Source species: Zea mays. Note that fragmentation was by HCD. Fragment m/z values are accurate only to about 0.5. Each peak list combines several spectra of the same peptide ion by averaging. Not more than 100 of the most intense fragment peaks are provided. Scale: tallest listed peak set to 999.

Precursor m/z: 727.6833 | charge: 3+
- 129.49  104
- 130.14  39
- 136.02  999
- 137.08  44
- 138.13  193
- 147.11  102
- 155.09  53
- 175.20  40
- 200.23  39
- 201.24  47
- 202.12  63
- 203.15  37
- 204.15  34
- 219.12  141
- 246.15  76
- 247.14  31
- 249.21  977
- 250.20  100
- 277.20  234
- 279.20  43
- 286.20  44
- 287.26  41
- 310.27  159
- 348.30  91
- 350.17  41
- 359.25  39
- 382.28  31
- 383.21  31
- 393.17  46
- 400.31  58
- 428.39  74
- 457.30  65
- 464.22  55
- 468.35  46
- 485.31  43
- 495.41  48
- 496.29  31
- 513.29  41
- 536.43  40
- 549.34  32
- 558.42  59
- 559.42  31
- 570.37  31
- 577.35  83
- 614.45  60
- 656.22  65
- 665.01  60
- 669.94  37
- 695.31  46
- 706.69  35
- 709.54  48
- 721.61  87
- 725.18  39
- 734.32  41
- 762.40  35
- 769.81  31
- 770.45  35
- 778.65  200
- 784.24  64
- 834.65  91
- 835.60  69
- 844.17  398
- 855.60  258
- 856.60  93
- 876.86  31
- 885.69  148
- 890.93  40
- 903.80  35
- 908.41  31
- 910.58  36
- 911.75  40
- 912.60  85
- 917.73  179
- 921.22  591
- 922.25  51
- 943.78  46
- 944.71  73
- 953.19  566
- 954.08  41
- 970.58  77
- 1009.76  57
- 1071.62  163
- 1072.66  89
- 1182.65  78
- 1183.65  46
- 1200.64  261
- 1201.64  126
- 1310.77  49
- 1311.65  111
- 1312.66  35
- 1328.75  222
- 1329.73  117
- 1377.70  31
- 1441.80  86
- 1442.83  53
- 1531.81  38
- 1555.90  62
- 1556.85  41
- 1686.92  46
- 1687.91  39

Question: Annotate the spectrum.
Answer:
* 130.14 = y1-NH3
* 136.02 = imm(Y)
* 147.11 = y1
* 249.21 = a2
* 277.20 = b2
* 310.27 = y2
* 348.30 = b3
* 428.39 = y6(2+)
* 457.30 = y3
* 495.41 = b4
* 536.43 = y8(2+)
* 570.37 = y4
* 665.01 = y10(2+)
* 721.61 = y11(2+)
* 778.65 = y12(2+)
* 844.17 = y13(2+)
* 855.60 = y6
* 856.60 = y6 iso1
* 917.73 = y14(2+)
* 953.19 = y15(2+)
* 970.58 = y7
* 1071.62 = y8
* 1072.66 = y8 iso1
* 1182.65 = y9-H2O
* 1200.64 = y9
* 1201.64 = y9 iso1
* 1311.65 = y10-NH3
* 1312.66 = y10-NH3 iso1
* 1328.75 = y10
* 1329.73 = y10 iso1
* 1441.80 = y11
* 1442.83 = y11 iso1
* 1555.90 = y12
* 1556.85 = y12 iso1
* 1686.92 = y13
* 1687.91 = y13 iso1

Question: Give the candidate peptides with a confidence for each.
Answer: YIAM[Oxidation]MNLQETDERLFYK
Conf.: 0.98
Close rivals: none found

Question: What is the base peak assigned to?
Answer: m/z 136.02 corresponds to imm(Y), i.e. the immonium ion of tyrosine.

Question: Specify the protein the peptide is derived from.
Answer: NADP-dependent malic enzyme, chloroplastic (MOD1, P16243), residues 154 to 170.